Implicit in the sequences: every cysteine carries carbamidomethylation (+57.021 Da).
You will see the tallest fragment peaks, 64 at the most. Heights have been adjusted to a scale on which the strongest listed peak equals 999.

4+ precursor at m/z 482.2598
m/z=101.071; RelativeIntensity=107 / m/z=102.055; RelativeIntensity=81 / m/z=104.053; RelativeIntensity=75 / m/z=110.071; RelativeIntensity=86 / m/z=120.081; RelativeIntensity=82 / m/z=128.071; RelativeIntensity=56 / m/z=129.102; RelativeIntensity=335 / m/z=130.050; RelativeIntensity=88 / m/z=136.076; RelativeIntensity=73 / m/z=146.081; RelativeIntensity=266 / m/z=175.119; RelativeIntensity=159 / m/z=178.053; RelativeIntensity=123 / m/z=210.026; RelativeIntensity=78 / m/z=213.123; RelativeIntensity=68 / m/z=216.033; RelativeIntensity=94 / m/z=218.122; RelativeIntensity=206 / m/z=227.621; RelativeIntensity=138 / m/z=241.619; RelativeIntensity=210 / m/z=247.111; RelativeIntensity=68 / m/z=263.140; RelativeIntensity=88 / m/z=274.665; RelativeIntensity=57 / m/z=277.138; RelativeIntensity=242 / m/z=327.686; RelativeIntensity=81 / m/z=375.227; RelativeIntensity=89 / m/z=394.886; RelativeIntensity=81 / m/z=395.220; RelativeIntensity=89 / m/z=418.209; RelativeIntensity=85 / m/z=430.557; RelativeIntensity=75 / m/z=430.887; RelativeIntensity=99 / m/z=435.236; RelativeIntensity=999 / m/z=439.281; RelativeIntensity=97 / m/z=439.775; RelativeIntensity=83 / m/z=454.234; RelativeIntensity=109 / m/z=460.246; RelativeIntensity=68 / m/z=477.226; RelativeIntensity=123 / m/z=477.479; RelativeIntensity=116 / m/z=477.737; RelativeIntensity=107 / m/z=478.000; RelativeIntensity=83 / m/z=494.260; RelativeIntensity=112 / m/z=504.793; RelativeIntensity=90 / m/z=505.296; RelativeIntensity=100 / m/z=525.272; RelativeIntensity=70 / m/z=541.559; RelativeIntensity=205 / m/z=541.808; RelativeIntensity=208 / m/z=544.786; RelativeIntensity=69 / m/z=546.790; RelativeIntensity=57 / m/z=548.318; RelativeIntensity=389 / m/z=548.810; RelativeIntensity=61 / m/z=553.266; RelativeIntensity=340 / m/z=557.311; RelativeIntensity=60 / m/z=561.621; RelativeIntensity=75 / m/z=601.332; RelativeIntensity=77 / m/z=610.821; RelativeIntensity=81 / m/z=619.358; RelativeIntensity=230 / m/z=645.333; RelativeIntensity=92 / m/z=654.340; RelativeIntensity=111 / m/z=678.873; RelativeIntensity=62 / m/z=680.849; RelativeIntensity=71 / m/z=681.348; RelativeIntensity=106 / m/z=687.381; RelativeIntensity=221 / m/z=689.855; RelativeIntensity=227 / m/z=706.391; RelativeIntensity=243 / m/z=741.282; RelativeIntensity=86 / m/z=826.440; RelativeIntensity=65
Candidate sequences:
1. GRMHAPGKGLSQSALPYR: 90%
Modified residues: none
Elemental formula: C83H136N28O23S
Calculated monoisotopic mass: 1925.0054 Da
Share of listed intensity explained: 54%
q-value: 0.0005
Protein: Small ribosomal subunit protein uS15 (RPS13, P62277)
Residues: 2-19
Fragment assignments:
m/z=101.071; RelativeIntensity=107; id=imm. Q / m/z=102.055; RelativeIntensity=81; id=none / m/z=104.053; RelativeIntensity=75; id=imm. M / m/z=110.071; RelativeIntensity=86; id=imm. H / m/z=120.081; RelativeIntensity=82; id=none / m/z=128.071; RelativeIntensity=56; id=none / m/z=129.102; RelativeIntensity=335; id=none / m/z=130.050; RelativeIntensity=88; id=none / m/z=136.076; RelativeIntensity=73; id=imm. Y / m/z=146.081; RelativeIntensity=266; id=none / m/z=175.119; RelativeIntensity=159; id=y1 / m/z=178.053; RelativeIntensity=123; id=none / m/z=210.026; RelativeIntensity=78; id=none / m/z=213.123; RelativeIntensity=68; id=none / m/z=216.033; RelativeIntensity=94; id=none / m/z=218.122; RelativeIntensity=206; id=y3++ / m/z=227.621; RelativeIntensity=138; id=none / m/z=241.619; RelativeIntensity=210; id=b4++ / m/z=247.111; RelativeIntensity=68; id=none / m/z=263.140; RelativeIntensity=88; id=none / m/z=274.665; RelativeIntensity=57; id=y4++ / m/z=277.138; RelativeIntensity=242; id=b5++ / m/z=327.686; RelativeIntensity=81; id=none / m/z=375.227; RelativeIntensity=89; id=none / m/z=394.886; RelativeIntensity=81; id=none / m/z=395.220; RelativeIntensity=89; id=none / m/z=418.209; RelativeIntensity=85; id=y3-NH3 / m/z=430.557; RelativeIntensity=75; id=none / m/z=430.887; RelativeIntensity=99; id=none / m/z=435.236; RelativeIntensity=999; id=y3 / m/z=439.281; RelativeIntensity=97; id=none / m/z=439.775; RelativeIntensity=83; id=none / m/z=454.234; RelativeIntensity=109; id=none / m/z=460.246; RelativeIntensity=68; id=none / m/z=477.226; RelativeIntensity=123; id=none / m/z=477.479; RelativeIntensity=116; id=none / m/z=477.737; RelativeIntensity=107; id=none / m/z=478.000; RelativeIntensity=83; id=p-NH3++++ / m/z=494.260; RelativeIntensity=112; id=none / m/z=504.793; RelativeIntensity=90; id=none / m/z=505.296; RelativeIntensity=100; id=none / m/z=525.272; RelativeIntensity=70; id=a5 / m/z=541.559; RelativeIntensity=205; id=none / m/z=541.808; RelativeIntensity=208; id=none / m/z=544.786; RelativeIntensity=69; id=none / m/z=546.790; RelativeIntensity=57; id=b11++ / m/z=548.318; RelativeIntensity=389; id=y4 / m/z=548.810; RelativeIntensity=61; id=none / m/z=553.266; RelativeIntensity=340; id=b5 / m/z=557.311; RelativeIntensity=60; id=none / m/z=561.621; RelativeIntensity=75; id=none / m/z=601.332; RelativeIntensity=77; id=none / m/z=610.821; RelativeIntensity=81; id=b12++ / m/z=619.358; RelativeIntensity=230; id=y5 / m/z=645.333; RelativeIntensity=92; id=b13-H2O++ / m/z=654.340; RelativeIntensity=111; id=b13++ / m/z=678.873; RelativeIntensity=62; id=y13-NH3++ / m/z=680.849; RelativeIntensity=71; id=b14-H2O++ / m/z=681.348; RelativeIntensity=106; id=b14-NH3++ / m/z=687.381; RelativeIntensity=221; id=y13++ / m/z=689.855; RelativeIntensity=227; id=b14++ / m/z=706.391; RelativeIntensity=243; id=y6 / m/z=741.282; RelativeIntensity=86; id=none / m/z=826.440; RelativeIntensity=65; id=none

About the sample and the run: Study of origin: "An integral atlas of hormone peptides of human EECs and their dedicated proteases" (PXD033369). Material from Homo sapiens was analysed. Human ileum-derived organoids with doxycycline-inducible NEUROG3 were differentiated into enteroendocrine cells to study prohormone processing. CRISPR-Cas9 knockouts of hormone-processing proteases (PCSK1, PCSK2, PCSK1/PCSK2, CPE, CPB1 and others) were compared with parental and wild-type sibling clones by peptidomics of intracellular lysates and stimulated secretomes, in technical triplicates. Conditions of this sample: genotype: wild type. No enzymatic digestion preceded the measurement of these peptides. Instrument = Orbitrap Exploris 480.